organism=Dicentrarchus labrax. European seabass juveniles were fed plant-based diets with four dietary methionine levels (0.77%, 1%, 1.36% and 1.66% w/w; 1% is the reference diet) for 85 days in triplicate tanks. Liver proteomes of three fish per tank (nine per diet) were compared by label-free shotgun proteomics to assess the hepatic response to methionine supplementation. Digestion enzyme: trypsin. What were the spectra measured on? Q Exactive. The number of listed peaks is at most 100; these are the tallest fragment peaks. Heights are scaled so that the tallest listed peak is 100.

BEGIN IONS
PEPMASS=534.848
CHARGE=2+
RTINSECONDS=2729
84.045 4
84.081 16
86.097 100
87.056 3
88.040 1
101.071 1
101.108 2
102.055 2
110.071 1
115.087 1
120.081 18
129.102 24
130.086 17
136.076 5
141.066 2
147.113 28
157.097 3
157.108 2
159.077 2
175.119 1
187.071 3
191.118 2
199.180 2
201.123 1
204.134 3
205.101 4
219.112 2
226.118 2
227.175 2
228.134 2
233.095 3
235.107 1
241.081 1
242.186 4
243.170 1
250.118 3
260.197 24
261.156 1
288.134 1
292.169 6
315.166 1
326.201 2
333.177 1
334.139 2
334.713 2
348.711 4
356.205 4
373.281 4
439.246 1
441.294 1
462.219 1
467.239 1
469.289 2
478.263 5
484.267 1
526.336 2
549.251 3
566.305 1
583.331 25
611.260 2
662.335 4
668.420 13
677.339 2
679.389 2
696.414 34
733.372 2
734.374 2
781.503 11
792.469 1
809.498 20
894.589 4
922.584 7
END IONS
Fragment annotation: 84.045 -> imm Q-NH3, 84.081 -> imm K-NH3, 86.097 -> imm L/I, 87.056 -> imm N, 101.071 -> imm Q, 101.108 -> imm K, 129.102 -> y1-H2O, 130.086 -> y1-NH3, 147.113 -> y1, 199.180 -> int II-CO, 227.175 -> int II, 228.134 -> int LN, 242.186 -> y2-H2O, 243.170 -> y2-NH3, 260.197 -> y2, 292.169 -> b5++, 348.711 -> b6++, 356.205 -> b3, 373.281 -> y3, 441.294 -> a4, 469.289 -> b4, 526.336 -> p-NH3++, 566.305 -> b5-NH3, 583.331 -> b5, 668.420 -> a6, 679.389 -> b6-NH3, 696.414 -> b6, 781.503 -> a7, 792.469 -> b7-NH3, 809.498 -> b7, 894.589 -> a8, 922.584 -> b8
ID: RAQLNIILK (99%)
Modifications: none; Protein match: Lysosome membrane protein 2 (scarb2a, A0A8C4DEG6); Position in protein: 389-397; Species: Dicentrarchus labrax; Observed mass: 1067.681 Da; Residues whose order the peaks leave open: R1-Q3